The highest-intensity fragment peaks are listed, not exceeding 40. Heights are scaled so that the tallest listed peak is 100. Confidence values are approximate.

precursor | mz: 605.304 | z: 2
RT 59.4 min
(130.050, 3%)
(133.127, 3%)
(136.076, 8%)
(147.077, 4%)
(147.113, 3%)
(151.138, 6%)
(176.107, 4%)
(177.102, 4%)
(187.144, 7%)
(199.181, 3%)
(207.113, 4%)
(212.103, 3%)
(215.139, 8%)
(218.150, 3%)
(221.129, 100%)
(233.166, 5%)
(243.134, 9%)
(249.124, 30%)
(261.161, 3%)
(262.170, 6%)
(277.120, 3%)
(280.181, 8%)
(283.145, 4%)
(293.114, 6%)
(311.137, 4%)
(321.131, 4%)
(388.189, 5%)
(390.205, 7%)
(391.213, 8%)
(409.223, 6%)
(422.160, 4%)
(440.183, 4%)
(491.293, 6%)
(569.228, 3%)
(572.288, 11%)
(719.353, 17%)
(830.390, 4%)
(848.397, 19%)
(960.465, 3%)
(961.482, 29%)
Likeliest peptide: TFLEFYEEK[+4.0251]
P(correct): 99%
Close rivals: none
Molecular formula: C58H76[2H]4N10O18; Matched intensity: 84%; Bond coverage: 7 of 8; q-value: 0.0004; Source protein: mRNA cap guanine-N(7) methyltransferase (RNMT, O43148); Location: 394-402; Measured neutral mass: 1208.593 Da
Identified fragments:
(130.050, 3%) [n/a]
(133.127, 3%) [y1-H2O]
(136.076, 8%) [Y immonium]
(147.077, 4%) [n/a]
(147.113, 3%) [n/a]
(151.138, 6%) [y1]
(176.107, 4%) [n/a]
(177.102, 4%) [n/a]
(187.144, 7%) [n/a]
(199.181, 3%) [n/a]
(207.113, 4%) [n/a]
(212.103, 3%) [n/a]
(215.139, 8%) [internal LE-CO]
(218.150, 3%) [n/a]
(221.129, 100%) [a2]
(233.166, 5%) [internal FL-CO]
(243.134, 9%) [internal LE]
(249.124, 30%) [b2]
(261.161, 3%) [internal FL]
(262.170, 6%) [y2-H2O]
(277.120, 3%) [internal EF]
(280.181, 8%) [y2]
(283.145, 4%) [internal FY-CO]
(293.114, 6%) [internal YE]
(311.137, 4%) [internal FY]
(321.131, 4%) [n/a]
(388.189, 5%) [n/a]
(390.205, 7%) [internal FLE]
(391.213, 8%) [y3-H2O]
(409.223, 6%) [y3]
(422.160, 4%) [n/a]
(440.183, 4%) [internal EFY]
(491.293, 6%) [n/a]
(569.228, 3%) [internal EFYE]
(572.288, 11%) [y4]
(719.353, 17%) [y5]
(830.390, 4%) [y6-H2O]
(848.397, 19%) [y6]
(960.465, 3%) [n/a]
(961.482, 29%) [y7]

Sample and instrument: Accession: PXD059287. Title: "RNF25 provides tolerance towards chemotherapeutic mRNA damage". The origin of the sample is Homo sapiens. Sample conditions: strain: HAP1; material: cells; dose: 5 µM; time: 4 hours; extract: diGly (ubiquitin remnant) peptide enrichment. Digestion enzyme: trypsin. Fragmentation: HCD; instrument: Q Exactive Plus.